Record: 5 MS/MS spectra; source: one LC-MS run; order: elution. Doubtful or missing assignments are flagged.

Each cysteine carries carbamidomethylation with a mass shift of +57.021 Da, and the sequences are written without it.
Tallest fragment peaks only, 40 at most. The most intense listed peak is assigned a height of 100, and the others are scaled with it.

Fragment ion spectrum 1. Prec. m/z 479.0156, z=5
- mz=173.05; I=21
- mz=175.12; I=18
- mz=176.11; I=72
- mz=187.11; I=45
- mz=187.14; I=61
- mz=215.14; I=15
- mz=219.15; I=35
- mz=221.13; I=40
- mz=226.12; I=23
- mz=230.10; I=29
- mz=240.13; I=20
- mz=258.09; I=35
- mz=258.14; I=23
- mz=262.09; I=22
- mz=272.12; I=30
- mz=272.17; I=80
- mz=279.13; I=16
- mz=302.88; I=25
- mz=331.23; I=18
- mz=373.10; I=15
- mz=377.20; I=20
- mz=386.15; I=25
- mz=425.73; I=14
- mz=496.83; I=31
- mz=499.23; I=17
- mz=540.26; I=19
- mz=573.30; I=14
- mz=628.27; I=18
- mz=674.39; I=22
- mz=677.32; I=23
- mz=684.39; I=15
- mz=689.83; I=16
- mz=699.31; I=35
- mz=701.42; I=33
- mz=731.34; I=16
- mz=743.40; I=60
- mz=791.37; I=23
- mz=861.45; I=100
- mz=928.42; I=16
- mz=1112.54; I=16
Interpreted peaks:
377.20,y3 +TQ[Deamidated]K
540.26,y4 +Y
677.32,y5 +H
791.37,y6 +N
928.42,y7 +H
1112.54,y9 +AL
689.83,y11(2+) +HE
173.05,b2 +GD
272.12,b3 +V
258.14,y2-18
Match: GDVFTCSVM[Oxidation]HEALHNHYTQ[Deamidated]K (confidence 0.85)
Chemical formula: C102H151N29O34S2
Observed mass: 2390.042 Da

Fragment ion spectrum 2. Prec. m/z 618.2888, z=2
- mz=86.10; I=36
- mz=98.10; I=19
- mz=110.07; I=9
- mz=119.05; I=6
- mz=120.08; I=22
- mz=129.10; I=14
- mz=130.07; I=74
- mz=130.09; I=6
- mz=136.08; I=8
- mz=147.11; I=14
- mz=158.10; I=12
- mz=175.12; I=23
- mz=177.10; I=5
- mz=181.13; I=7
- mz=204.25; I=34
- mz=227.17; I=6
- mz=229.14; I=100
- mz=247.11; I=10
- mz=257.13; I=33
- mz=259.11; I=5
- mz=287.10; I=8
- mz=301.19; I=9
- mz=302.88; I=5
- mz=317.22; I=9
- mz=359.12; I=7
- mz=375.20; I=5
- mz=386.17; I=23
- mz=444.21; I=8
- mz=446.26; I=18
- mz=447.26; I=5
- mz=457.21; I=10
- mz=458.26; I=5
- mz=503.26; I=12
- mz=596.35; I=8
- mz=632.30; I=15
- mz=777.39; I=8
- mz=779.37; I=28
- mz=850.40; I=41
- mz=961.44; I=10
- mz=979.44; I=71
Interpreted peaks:
175.12,y1 +R
375.20,y3 +AE
503.26,y4 +Q
632.30,y5 +E
779.37,y6 +F
850.40,y7 +A
979.44,y8 +E
257.13,b2 +[Delta:H(2)C(2)]-VM
386.17,b3 +E
457.21,b4 +A
961.44,y8-18
98.10,a1
229.14,a2
120.08,imm F
Match: [Delta:H(2)C(2)]-VMEAFEQAER (confidence 0.80)
Observed mass: 1234.563 Da

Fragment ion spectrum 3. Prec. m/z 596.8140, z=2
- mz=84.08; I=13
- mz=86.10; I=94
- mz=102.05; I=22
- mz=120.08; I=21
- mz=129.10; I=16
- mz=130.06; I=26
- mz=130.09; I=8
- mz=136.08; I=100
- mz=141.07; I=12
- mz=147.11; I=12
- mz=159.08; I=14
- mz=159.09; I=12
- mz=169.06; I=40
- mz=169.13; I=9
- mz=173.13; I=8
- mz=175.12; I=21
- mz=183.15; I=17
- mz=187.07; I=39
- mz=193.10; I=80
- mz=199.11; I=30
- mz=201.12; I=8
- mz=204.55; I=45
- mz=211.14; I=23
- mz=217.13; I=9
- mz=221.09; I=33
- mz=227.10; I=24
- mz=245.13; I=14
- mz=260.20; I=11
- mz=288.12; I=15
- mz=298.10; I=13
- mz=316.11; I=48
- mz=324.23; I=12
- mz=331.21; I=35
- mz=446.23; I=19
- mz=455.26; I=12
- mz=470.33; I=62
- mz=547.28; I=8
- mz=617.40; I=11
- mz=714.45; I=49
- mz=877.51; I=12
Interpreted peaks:
147.11,y1 +K
260.20,y2 +I
470.33,y4 +PL
617.40,y5 +F
714.45,y6 +P
877.51,y7 +Y
187.07,b2 +[Acetyl]-SG
316.11,b3 +E
129.10,y1-18
130.09,y1-17
169.06,b2-18
298.10,b3-18
102.05,a1
159.08,a2
288.12,a3
183.15,internal PL-28
211.14,internal PL
217.13,internal PF-28
245.13,internal PF
324.23,internal PLI
455.26,internal PFPL
84.08,imm K-17
86.10,imm L/I
120.08,imm F
136.08,imm Y
Match: [Acetyl]-SGEYPFPLIK (confidence 0.85)
Chemical formula: C58H85N11O16
Observed mass: 1191.613 Da

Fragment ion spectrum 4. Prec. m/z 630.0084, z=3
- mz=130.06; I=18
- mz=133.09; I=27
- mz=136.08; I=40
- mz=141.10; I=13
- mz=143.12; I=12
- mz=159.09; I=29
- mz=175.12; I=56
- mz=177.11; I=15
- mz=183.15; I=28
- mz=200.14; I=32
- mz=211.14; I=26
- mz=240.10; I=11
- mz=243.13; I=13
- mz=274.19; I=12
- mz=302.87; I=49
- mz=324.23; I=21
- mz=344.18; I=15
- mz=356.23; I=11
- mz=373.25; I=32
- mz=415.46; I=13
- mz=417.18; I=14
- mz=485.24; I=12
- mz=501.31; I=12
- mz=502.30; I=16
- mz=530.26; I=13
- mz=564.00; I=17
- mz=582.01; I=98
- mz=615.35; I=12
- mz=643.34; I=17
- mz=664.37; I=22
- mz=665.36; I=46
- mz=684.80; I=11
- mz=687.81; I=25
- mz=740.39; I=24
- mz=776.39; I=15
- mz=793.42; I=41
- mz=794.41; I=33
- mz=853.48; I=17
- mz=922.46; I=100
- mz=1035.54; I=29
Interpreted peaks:
175.12,y1 +R
274.19,y2 +V
373.25,y3 +V
502.30,y4 +E
665.36,y5 +Y
793.42,y6 +Q
922.46,y7 +Q[Deamidated]
1035.54,y8 +I
417.18,b3 +WTE
530.26,b4 +L
643.34,b5 +L
740.39,b6 +P
853.48,b7 +L
356.23,y3-17
776.39,y6-17
615.35,a5
183.15,internal LP-28
211.14,internal LP
243.13,internal EL
324.23,internal LLP
344.18,internal TEL
136.08,imm Y
159.09,imm W
Match: WTELLPLIQ[Deamidated]QYEVVR (confidence 0.85); WTELLPLIQQ[Deamidated]YEVVR (confidence 0.15)
Positional isomers that this scan does not fully resolve.
Chemical formula: C89H138N20O25
Observed mass: 1887.003 Da

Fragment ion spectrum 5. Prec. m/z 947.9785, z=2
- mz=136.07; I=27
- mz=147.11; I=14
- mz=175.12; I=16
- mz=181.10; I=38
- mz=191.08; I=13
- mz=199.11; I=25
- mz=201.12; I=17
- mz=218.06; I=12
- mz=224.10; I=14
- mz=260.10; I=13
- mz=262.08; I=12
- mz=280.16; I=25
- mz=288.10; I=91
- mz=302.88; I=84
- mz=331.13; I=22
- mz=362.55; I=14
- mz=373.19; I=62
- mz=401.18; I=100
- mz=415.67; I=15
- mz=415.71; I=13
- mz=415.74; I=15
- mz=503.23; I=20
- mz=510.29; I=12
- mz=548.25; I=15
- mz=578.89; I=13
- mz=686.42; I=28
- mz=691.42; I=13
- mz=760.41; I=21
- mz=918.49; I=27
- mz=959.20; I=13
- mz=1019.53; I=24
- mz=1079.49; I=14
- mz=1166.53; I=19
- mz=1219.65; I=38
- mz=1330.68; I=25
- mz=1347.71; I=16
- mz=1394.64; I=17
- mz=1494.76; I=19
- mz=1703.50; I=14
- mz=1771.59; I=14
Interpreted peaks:
147.11,y1 +K
760.41,y7
918.49,y9 +SA
1019.53,y10 +T
1219.65,y12 +SI
1347.71,y13 +Q
288.10,b2 +[Acetyl]-MN
401.18,b3 +L
548.25,b4 +F
201.12,y2-17
1330.68,y13-17
260.10,a2
373.19,a3
Match: [Acetyl]-MNLFQSITSALDNSLAK (confidence 0.85)
Chemical formula: C82H135N21O28S
Observed mass: 1893.942 Da

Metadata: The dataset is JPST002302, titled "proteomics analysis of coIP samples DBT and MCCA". Sample: Mus musculus. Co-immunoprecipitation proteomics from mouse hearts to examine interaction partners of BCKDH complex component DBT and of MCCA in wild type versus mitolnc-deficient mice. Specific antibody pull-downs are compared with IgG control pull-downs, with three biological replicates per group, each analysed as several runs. Sample conditions: treatment: anti-DBT antibody pull-down. Protease: trypsin. Acquired on Q Exactive with HCD.